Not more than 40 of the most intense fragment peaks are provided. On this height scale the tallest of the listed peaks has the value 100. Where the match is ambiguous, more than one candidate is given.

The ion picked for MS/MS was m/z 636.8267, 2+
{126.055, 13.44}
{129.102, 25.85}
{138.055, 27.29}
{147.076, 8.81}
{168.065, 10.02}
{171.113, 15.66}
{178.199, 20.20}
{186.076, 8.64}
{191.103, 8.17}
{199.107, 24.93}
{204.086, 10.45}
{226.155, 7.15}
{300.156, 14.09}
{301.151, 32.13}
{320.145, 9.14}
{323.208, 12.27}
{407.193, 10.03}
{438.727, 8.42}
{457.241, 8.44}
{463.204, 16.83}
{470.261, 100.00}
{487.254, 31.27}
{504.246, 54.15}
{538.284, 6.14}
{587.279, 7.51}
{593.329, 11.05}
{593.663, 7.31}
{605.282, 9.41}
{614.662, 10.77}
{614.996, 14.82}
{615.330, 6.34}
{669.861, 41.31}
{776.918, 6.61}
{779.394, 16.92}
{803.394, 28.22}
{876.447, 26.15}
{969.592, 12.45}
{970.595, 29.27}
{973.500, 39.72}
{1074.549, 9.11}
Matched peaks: a2 = 171.113, b2 = 199.107, internal-PK = 226.155, b3 = 300.156, internal-PPK = 323.208, internal-PPPD = 407.193, y8++ = 438.727, y4 = 470.261, y9++ = 487.254, internal-PPPPD = 504.246, y7 = 779.394, b8 = 803.394, y8 = 876.447, y9 = 973.500, y10 = 1074.549
Putative peptide: TPTPPPPDPPKE - 0.90
Modifications: none
Formula: C58H89N13O19
Calculated monoisotopic mass: 1271.6398 Da
Precursor mass error: -0.7 ppm
Intensity explained: 52%
Residues the ladder does not order: T1-P2, P6-D8, P9-E12

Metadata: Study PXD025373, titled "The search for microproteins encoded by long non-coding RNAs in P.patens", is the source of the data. The sample under study is from Physcomitrium patens. Sample conditions: material: gametophore; extract: endogenous peptides. Undigested sample; no protease applied. The mass spectrometer used was Q Exactive HF, with HCD as the fragmentation method.